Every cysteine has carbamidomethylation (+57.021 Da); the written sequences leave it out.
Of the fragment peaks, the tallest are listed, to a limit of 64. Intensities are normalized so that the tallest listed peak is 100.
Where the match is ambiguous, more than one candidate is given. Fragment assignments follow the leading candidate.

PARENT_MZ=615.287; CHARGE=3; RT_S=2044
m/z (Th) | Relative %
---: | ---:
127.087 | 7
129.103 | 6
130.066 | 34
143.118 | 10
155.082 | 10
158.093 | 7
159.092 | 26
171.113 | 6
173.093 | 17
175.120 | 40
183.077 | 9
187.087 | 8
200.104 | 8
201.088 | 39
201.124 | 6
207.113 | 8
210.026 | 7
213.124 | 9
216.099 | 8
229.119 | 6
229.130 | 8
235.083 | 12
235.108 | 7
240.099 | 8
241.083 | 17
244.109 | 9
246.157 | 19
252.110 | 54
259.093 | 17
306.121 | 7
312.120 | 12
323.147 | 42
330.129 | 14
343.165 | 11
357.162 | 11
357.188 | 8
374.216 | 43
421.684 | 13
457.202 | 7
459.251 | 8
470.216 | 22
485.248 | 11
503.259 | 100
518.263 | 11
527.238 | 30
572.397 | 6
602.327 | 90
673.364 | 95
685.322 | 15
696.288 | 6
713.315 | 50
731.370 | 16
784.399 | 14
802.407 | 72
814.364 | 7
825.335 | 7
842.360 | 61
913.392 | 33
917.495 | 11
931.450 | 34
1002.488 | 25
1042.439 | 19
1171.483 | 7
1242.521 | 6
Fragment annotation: 143.118 (internal-AV-CO) | 158.093 (y1-NH3) | 159.092 (Imm-W) | 171.113 (internal-AV) | 173.093 (internal-EA-CO) | 175.120 (y1) | 183.077 (internal-EA-H2O) | 200.104 (internal-QA) | 201.088 (internal-EA) | 201.124 (internal-VE-CO) | 229.119 (internal-VE) | 229.130 (y2-NH3) | 235.083 (b2-NH3) | 241.083 (internal-EE-H2O) | 244.109 (internal-GW) | 246.157 (y2) | 252.110 (b2) | 259.093 (internal-EE) | 306.121 (b3-NH3) | 312.120 (internal-EAE-H2O) | 323.147 (b3) | 330.129 (internal-EAE) | 357.162 (b6(2+)) | 357.188 (y3-NH3) | 374.216 (y3) | 421.684 (b7(2+)) | 457.202 (b8(2+)) | 470.216 (b4) | 485.248 (y4-H2O) | 503.259 (y4) | 527.238 (b5) | 602.327 (y5) | 673.364 (y6) | 685.322 (a6) | 696.288 (b6-NH3) | 713.315 (b6) | 784.399 (y7-H2O) | 802.407 (y7) | 814.364 (a7) | 825.335 (b7-NH3) | 842.360 (b7) | 913.392 (b8) | 931.450 (y8) | 1002.488 (y9) | 1042.439 (b9) | 1171.483 (b10) | 1242.521 (b11)
Leading candidate: NHAFGWEAEEAVEQAR (99%)
Calculated mass: 1842.8285 Da | Backbone bonds with an ion: 14 of 15 | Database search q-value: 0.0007 | Protein match: Cysteine desulfurase IscS (iscS, A0A0S4KQP1) | Position in protein: 38-53 | Organism: Candidatus Nitrospira | Observed mass: 1842.839 Da | Stretches of unproven order: N1-H2

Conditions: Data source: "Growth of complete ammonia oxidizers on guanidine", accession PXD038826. Sample from Candidatus Nitrospira inopinata. Protease for the digest: trypsin. Data were collected with HCD fragmentation on Q Exactive HF.